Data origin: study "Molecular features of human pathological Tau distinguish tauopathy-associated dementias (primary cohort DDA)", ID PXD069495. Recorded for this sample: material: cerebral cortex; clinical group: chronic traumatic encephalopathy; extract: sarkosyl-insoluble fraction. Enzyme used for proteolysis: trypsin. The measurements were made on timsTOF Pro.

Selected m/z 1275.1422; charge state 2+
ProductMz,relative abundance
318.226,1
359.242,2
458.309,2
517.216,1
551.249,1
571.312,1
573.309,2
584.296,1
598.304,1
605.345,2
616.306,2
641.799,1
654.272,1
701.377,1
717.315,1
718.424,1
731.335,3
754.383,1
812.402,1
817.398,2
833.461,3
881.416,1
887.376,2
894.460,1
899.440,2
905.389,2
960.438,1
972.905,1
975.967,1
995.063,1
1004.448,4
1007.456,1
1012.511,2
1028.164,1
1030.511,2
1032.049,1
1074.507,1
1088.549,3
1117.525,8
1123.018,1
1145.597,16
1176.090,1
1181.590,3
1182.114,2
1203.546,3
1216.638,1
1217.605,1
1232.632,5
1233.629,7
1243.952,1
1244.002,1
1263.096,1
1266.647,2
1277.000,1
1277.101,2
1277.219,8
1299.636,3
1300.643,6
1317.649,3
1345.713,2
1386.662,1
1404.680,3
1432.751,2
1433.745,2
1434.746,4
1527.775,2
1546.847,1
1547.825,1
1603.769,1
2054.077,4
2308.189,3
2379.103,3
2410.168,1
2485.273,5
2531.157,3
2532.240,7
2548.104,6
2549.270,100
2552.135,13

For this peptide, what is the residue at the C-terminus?
R, arginine.

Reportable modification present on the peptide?
Yes, the peptide is modified: propionamide on C7 and oxidation on M18.

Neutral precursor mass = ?
(m/z − 1.00728) × 2 = 2548.270 Da.

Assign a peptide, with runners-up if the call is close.
TSWLQDC[+71.0371]VLSLSPTNDLM[+15.9949]VIAR
Confidence in the match: 99%
Other contenders: none

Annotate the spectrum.
359.24	y3
458.31	y4
605.35	y5
718.42	y6
833.46	y7
1145.60	y10
1232.63	y11
1345.71	y12
1432.75	y13
616.31	b5
731.34	b6
905.39	b7
1004.45	b8
1117.53	b9
1317.65	b11
1404.68	b12
598.30	b5-H2O
887.38	b7-H2O
1299.64	b11-H2O
1300.64	b11-NH3
1386.66	b12-H2O
1266.65	parent-NH3++
2549.27	parent
1233.63	y11 iso1
1433.75	y13 iso1
1434.75	y13 iso2

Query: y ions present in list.
y3, y4, y5, y6, y7, y10, y11, y12 and y13.